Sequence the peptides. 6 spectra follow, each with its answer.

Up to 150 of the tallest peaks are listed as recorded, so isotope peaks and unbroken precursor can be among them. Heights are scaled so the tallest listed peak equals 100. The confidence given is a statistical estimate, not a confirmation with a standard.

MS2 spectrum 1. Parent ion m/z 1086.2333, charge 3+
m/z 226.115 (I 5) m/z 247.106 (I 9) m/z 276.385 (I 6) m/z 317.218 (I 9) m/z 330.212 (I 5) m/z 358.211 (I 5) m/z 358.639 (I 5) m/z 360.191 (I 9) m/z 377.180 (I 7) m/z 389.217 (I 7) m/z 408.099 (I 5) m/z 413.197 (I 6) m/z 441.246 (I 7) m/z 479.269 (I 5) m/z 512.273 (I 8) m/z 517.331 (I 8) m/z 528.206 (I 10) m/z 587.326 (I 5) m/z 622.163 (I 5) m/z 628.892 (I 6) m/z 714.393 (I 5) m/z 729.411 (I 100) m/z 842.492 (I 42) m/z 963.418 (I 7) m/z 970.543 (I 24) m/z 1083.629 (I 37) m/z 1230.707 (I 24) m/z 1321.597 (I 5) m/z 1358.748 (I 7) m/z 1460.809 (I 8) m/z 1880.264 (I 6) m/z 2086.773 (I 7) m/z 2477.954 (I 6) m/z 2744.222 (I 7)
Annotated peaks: y3 = 317.218; y5 = 517.331; y7 = 729.411; y8 = 842.492; y9 = 970.543; y10 = 1083.629; y11 = 1230.707; y12 = 1358.748; b2-H2O = 247.106; b3-H2O = 360.191; b12-H2O = 1321.597; internal PLF = 358.211; internal FTQ = 377.180; internal QFL = 389.217; internal LPDS = 413.197
Assignment: YTIPSNNDFSTVTPLFTQFLQLPDSLVAK [0.90]
Mods: none; Precursor mass error: +2.4 ppm; Matched intensity: 72%; Cleavages seen: 8 of 28; From protein: DUF1682 domain-containing protein (BJF96_g9128, A0A2J8EDF4); Observed mass: 3255.678 Da

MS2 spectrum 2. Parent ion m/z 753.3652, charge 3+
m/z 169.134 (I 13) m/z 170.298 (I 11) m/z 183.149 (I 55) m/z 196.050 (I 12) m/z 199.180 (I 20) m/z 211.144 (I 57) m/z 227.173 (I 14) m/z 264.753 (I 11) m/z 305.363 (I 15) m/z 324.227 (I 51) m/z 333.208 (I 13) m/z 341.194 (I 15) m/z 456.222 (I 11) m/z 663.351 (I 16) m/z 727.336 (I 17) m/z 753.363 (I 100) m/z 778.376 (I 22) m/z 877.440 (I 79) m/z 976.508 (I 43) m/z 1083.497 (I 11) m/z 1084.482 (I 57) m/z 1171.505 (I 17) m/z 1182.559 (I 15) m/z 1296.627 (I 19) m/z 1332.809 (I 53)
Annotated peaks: y3 = 333.208; y6 = 663.351; y7 = 778.376; y8 = 877.440; y9 = 976.508; b2 = 227.173; a2 = 199.180; parent³⁺ = 753.363
Assignment: IIGADSDFFANMVVDAMQSVK [0.90]
Mods: none; Precursor mass error: -0.9 ppm; Matched intensity: 41%; Cleavages seen: 6 of 20; From protein: T-complex protein 1 subunit alpha (BJF96_g3606, A0A2J8D5K4); Observed mass: 2257.074 Da

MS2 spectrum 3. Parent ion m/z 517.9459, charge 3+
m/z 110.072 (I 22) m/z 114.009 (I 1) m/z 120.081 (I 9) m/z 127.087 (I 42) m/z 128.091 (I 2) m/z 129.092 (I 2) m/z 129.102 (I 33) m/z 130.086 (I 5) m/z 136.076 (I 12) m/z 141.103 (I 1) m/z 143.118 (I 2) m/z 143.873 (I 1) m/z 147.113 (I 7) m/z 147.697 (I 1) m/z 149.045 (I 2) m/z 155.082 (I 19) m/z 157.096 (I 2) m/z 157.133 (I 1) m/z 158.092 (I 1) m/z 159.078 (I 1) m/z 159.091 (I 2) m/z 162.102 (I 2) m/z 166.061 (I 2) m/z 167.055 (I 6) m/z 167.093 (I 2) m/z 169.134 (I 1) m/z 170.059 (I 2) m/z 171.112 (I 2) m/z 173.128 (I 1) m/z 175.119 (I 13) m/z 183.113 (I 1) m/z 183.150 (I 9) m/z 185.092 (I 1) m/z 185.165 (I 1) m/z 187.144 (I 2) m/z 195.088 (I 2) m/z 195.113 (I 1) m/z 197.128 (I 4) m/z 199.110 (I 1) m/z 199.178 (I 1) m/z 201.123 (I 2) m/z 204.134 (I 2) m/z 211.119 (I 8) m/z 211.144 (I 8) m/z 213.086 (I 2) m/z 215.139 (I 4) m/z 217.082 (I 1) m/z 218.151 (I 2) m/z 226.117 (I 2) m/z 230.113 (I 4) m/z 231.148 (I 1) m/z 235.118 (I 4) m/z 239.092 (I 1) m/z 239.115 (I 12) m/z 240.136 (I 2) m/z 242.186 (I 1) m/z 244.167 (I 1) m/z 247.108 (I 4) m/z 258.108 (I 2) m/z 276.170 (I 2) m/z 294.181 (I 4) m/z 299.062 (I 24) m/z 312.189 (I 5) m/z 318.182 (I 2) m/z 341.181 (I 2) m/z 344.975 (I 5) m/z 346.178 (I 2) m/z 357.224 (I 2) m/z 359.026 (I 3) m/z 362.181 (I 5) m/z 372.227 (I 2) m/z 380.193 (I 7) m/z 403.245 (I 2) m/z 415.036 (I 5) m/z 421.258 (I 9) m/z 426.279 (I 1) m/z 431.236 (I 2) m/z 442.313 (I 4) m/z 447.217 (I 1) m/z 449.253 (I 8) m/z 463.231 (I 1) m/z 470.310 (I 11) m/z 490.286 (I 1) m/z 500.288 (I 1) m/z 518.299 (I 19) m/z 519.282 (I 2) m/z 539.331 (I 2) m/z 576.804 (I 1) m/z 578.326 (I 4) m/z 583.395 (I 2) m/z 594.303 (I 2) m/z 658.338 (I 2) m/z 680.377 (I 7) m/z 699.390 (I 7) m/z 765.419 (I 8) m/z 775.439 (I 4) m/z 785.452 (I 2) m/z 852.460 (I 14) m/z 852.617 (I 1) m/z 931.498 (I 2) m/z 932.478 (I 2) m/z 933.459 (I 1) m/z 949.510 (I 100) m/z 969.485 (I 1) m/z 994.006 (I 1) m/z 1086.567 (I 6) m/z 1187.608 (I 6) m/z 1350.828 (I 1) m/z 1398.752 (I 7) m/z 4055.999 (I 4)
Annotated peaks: y1 = 175.119; y7 = 765.419; y8 = 852.460; y9 = 949.510; y10 = 1086.567; y11 = 1187.608; y11²⁺ = 594.303; y13²⁺ = 699.390; b2 = 155.082; y1-NH3 = 158.092; y9-H2O = 931.498; y9-NH3 = 932.478; a2 = 127.087; internal GL-CO = 143.118; internal PS-CO = 157.096; internal GL = 171.112; internal LS-CO = 173.128; internal LS-H2O = 183.113; internal PI-CO = 183.150; internal PS = 185.092; internal IT-CO = 187.144; internal PP = 195.113; internal IT-H2O = 197.128; internal LS = 201.123; internal TH-CO = 211.119; internal PI = 211.144; internal IT = 215.139; internal HP = 235.118; internal TH = 239.115; internal PIT-H2O = 294.181; internal PIT = 312.189; internal PITH = 449.253; Imm-H = 110.072; Imm-Y = 136.076; a2 M+1 = 128.091
Assignment: GPPITHPSGGLSYIR [0.99]
Mods: none; Precursor mass error: -3.0 ppm; Matched intensity: 56%; Cleavages seen: 7 of 14; From protein: 37S ribosomal protein mrp51 (BJF96_g8574, A0A2J8F1V8); Observed mass: 1550.816 Da

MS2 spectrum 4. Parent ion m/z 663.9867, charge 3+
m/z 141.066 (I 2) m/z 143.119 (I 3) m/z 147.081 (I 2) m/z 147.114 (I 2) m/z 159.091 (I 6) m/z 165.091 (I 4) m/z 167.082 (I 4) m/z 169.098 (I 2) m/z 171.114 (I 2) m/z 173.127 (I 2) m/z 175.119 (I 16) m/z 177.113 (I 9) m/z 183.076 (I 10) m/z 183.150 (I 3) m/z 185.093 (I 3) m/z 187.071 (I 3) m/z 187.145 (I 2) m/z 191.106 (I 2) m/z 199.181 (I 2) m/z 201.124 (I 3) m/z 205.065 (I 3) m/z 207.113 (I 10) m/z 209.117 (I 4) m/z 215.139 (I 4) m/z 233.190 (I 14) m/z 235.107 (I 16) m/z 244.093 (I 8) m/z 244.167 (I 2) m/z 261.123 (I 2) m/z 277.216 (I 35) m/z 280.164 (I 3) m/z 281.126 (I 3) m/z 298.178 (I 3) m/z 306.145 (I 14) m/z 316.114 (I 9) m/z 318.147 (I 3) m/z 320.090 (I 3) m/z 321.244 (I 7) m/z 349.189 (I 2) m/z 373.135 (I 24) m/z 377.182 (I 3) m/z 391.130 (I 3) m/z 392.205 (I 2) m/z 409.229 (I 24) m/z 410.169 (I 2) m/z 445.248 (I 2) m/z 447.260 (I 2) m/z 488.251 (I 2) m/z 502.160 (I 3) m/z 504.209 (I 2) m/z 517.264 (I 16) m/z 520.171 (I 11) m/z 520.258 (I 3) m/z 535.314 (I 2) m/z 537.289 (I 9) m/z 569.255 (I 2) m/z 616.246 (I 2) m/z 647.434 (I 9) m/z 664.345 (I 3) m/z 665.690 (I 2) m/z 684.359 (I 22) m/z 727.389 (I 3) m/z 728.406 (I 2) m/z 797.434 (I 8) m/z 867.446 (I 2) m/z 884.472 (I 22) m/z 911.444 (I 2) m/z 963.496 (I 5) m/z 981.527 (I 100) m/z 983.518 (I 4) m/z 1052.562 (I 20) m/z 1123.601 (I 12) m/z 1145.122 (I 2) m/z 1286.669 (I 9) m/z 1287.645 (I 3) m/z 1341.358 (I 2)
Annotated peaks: y1 = 175.119; y3 = 409.229; y4 = 537.289; y5 = 684.359; y6 = 797.434; y7 = 884.472; y8 = 981.527; y9 = 1052.562; y10 = 1123.601; y11 = 1286.669; b3 = 316.114; b4 = 373.135; b5 = 520.171; y3-NH3 = 392.205; y4-NH3 = 520.258; y7-NH3 = 867.446; y13-NH3²⁺ = 727.389; b2-H2O = 183.076; b5-H2O = 502.160; b6-CH4SO = 569.255; internal PS-H2O = 167.082; internal AP = 169.098; internal SL-CO = 173.127; internal PS = 185.093; internal AD = 187.071; internal SL = 201.124; internal GM[+15.9949] = 205.065; internal AY-CO = 207.113; internal AY = 235.107; internal ADG = 244.093; internal PSL-H2O = 280.164; internal PSL = 298.178; internal AYA = 306.145; internal GM[+15.9949]L = 318.147; internal DGM[+15.9949] = 320.090; internal AYAA = 377.182; internal ADGM[+15.9949] = 391.130; internal PSLF = 445.248
Assignment: [+42.0106]-SADGM[+15.9949]LAYAAPSLFQPHR [0.99]
Mods: acetylation on the N-terminus and oxidation on M5; Precursor mass error: -1.6 ppm; Matched intensity: 70%; Cleavages seen: 13 of 17; From protein: HpcH/HpaI aldolase/citrate lyase domain-containing protein (BJF96_g15, A0A2J8CHM9); Observed mass: 1988.938 Da

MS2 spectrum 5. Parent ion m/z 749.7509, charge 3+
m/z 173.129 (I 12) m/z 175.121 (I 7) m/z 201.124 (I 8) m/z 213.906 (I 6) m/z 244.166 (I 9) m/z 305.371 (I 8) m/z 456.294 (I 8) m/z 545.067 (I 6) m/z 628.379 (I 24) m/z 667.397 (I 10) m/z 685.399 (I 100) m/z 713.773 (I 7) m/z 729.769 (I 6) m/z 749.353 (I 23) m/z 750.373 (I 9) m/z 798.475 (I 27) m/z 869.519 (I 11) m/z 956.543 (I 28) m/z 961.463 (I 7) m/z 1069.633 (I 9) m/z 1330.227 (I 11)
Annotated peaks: y1 = 175.121; y4 = 456.294; y6 = 628.379; y7 = 685.399; y8 = 798.475; y9 = 869.519; y10 = 956.543; y11 = 1069.633; b2 = 201.124; y7-H2O = 667.397; b9-NH3 = 961.463; a2 = 173.129
Assignment: SLNNFSTLTSIISALGTAPIAR [0.90]
Mods: none; Precursor mass error: +1.7 ppm; Matched intensity: 75%; Cleavages seen: 9 of 21; Observed mass: 2246.231 Da

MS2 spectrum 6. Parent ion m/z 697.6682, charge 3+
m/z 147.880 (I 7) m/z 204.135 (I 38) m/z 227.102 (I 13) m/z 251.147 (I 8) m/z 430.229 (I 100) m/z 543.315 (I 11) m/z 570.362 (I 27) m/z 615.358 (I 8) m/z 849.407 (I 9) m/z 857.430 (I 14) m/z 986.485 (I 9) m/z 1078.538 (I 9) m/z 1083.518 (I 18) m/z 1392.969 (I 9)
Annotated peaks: y2 = 204.135; y4 = 430.229; y5 = 543.315; y8 = 857.430; y9 = 986.485; y10 = 1083.518; internal PE = 227.102
Assignment: IKEM[+15.9949]TTNSSPENEALPEGK [0.90]
Mods: oxidation on M4; Precursor mass error: -0.5 ppm; Matched intensity: 72%; Cleavages seen: 6 of 18; From protein: proline--tRNA ligase (BJF96_g3605, A0A2J8F529); Observed mass: 2089.983 Da

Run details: Taxon: Verticillium dahliae JR2. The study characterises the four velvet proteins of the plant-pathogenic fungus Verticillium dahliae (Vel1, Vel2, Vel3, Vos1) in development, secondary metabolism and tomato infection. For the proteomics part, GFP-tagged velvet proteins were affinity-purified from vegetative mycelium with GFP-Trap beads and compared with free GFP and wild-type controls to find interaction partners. Enzyme used for proteolysis: trypsin. Instrument = Q Exactive HF. Processing: isotope clusters collapsed and converted to charge 1; other peaks left as measured.